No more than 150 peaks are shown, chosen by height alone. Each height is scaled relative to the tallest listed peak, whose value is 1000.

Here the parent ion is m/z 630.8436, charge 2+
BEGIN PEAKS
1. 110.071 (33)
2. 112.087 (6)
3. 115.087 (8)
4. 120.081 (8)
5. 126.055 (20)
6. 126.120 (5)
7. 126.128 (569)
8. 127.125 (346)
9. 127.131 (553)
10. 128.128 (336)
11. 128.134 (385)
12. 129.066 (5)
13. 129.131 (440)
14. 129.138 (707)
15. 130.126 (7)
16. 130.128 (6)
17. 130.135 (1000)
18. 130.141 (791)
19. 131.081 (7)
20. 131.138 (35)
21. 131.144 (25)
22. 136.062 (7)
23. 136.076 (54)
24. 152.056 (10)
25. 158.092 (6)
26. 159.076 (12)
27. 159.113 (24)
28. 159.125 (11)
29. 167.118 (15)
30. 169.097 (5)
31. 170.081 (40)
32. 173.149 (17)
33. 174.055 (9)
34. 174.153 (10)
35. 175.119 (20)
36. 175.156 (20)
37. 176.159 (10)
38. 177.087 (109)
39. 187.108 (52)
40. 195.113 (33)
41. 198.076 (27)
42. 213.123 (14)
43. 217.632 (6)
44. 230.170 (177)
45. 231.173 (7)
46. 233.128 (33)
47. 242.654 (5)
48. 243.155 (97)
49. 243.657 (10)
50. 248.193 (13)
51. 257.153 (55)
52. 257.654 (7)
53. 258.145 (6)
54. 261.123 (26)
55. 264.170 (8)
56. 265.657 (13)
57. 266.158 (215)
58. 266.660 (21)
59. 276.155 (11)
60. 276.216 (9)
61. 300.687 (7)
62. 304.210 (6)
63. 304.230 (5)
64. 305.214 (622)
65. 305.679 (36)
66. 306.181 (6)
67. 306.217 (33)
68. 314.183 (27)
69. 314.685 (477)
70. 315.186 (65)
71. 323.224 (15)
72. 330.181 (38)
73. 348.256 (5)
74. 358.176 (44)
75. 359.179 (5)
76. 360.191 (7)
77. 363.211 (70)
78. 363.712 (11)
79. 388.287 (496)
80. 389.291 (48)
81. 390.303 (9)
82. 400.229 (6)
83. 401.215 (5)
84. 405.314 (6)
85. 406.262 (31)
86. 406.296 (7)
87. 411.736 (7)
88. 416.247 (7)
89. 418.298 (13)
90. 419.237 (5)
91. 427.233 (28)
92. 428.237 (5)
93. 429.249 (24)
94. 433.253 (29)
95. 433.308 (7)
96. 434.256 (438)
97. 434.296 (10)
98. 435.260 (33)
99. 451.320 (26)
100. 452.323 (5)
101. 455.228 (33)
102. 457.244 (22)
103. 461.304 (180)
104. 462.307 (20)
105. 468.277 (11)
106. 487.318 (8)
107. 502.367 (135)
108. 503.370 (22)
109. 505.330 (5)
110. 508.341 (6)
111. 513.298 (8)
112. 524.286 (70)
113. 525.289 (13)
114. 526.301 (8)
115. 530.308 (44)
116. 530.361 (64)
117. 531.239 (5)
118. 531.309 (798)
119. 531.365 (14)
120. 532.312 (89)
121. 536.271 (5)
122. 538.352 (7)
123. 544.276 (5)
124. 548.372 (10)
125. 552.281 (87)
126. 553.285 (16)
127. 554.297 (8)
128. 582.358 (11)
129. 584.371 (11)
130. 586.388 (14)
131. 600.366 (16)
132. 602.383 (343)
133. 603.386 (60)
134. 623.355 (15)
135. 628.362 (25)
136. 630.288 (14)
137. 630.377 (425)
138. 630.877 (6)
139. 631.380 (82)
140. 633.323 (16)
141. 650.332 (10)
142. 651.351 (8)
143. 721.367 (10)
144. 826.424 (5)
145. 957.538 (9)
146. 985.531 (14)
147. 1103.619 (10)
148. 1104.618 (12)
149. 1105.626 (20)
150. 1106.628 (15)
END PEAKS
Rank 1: [+304.2071]-EPPPPYVSA
Confidence: 98%
Other possibilities: nothing close
Intensity explained: 64%
Backbone bonds with an ion: 6 of 8
Protein's organism: Homo sapiens
Measured neutral mass: 1259.673 Da
Residues whose order the peaks leave open: P5-Y6, S8-A9
Interpreted peaks:
130.135 tag reporter
531.309 b2
130.141 tag reporter
129.138 tag reporter
305.214 cleaved tag
126.128 tag reporter
127.131 tag reporter
129.131 tag reporter
434.256 b1
128.134 tag reporter
127.125 tag reporter
128.128 tag reporter
177.087 y2
532.312 b2 isotope
552.281 int(PPPPY)
136.076 imm(Y)
358.176 int(PPY)
131.138 tag reporter
455.228 int(PPPY)
306.217 cleaved tag isotope
435.260 b1 isotope
406.262 a1
131.144 tag reporter
628.362 b3
457.244 int(PPYV)
633.323 y6
553.285 int(PPPPY) isotope
600.366 a3
985.531 b6
159.076 y2-18
276.155 y3
957.538 a6
513.298 b2-18
554.297 int(PPPYV)
651.351 int(PPPPYV)
360.191 int(PYV)
130.128 tag reporter
258.145 y3-18
359.179 int(PPY) isotope
536.271 y5
126.120 tag reporter
544.276 int(PPYVS)

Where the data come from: The sample material stems from Homo sapiens. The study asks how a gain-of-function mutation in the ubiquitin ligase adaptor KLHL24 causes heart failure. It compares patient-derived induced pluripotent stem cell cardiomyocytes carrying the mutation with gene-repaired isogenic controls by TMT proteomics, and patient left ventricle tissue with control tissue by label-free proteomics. Digestion enzyme: trypsin. Mass spectrometer: Orbitrap Exploris 480. Fragmentation method: HCD.